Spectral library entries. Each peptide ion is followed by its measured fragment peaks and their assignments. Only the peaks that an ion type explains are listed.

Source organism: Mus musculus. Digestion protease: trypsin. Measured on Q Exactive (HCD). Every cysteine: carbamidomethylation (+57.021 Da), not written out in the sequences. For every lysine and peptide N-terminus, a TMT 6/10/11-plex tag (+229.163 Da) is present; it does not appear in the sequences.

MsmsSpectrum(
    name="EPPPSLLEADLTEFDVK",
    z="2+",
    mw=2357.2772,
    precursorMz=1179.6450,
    msms=[(120.08,45,"imm(F)"),(157.10,13,"internal-PS-CO"),(167.08,77,"internal-PS-H2O"),(167.12,65,"internal-PP-CO"),(185.09,47,"internal-PS"),(195.11,89,"internal-PP"),(199.18,13,"internal-LL-CO"),(201.12,21,"internal-SL"),(215.14,16,"internal-LT"),(227.18,15,"internal-LL"),(230.17,999,"whole tag"),(243.13,15,"internal-LE"),(264.13,42,"internal-PPS-H2O"),(280.17,83,"internal-PSL-H2O"),(282.14,78,"internal-PPS"),(298.18,75,"internal-PSL"),(331.22,521,"a1"),(359.21,637,"b1"),(376.28,441,"y1"),(379.20,48,"internal-PPPS"),(395.23,88,"internal-PPSL"),(411.26,14,"internal-PSLL"),(456.27,150,"b2"),(475.34,715,"y2"),(492.28,66,"internal-PPPSL"),(508.31,58,"internal-PPSLL"),(590.37,131,"y3"),(605.37,18,"internal-PPPSLL"),(611.34,16,"internal-PSLLEA"),(637.35,50,"internal-PPSLLE"),(737.44,127,"y4"),(850.49,17,"b6"),(866.48,70,"y5"),(952.02,158,"y15^2"),(967.53,94,"y6"),(1000.54,50,"y16^2"),(1001.04,103,"y16^2 isotope"),(1080.61,108,"y7"),(1092.62,13,"b8"),(1195.64,72,"y8"),(1266.68,69,"y9"),(1395.71,58,"y10"),(1508.80,20,"y11"),(1805.98,13,"y14")]
)
Confidence: 0.99